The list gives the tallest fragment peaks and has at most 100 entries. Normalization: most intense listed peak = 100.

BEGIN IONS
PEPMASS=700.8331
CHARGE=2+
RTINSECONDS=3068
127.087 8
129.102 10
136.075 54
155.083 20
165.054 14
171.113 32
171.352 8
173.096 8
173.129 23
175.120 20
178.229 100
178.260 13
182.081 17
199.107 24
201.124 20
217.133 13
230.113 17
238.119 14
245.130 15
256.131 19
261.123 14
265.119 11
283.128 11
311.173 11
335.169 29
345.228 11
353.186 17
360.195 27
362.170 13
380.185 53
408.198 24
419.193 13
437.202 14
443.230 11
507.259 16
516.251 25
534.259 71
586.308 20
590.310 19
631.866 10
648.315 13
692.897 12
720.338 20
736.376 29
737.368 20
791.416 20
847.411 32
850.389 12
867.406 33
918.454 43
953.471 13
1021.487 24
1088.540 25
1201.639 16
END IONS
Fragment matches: y1 +Y (182.08); y2 +T (283.13); y3 +P (380.19); y4 +G (437.20); y5 +P (534.26); b2 +FP (245.13); b3 +Y (408.20); b4 +V (507.26); b6 +TQ (736.38); b7 +M (867.41); b9 +PG (1021.49); y2-H2O (265.12); y3-H2O (362.17); y4-H2O (419.19); y5-H2O (516.25); b5-H2O (590.31); b7-NH3 (850.39); a2 (217.13); internal GPT-H2O (238.12); internal GPT (256.13); internal PGPT (353.19); internal PYV (360.20); internal PYVTQM (720.34); Imm-Y (136.08)
Assignment: FPYVTQMPGPTY (almost certain, 99%)
Formula: C67H93N13O18S | Theoretical neutral mass: 1399.6482 Da | Precursor mass error: +2.4 ppm | Intensity explained: 48% | Bonds covered: 9 of 11 | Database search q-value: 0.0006 | Protein match: C-phycocyanin alpha chain (cpcA, Q1XDA9)

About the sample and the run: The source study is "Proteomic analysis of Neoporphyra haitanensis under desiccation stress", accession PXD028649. The origin of the sample is Pyropia haitanensis. Sample details: material: thalli; treatment: hydrated (control). The proteins had been digested by trypsin. The instrument was Orbitrap Fusion Lumos, and the fragmentation method was HCD.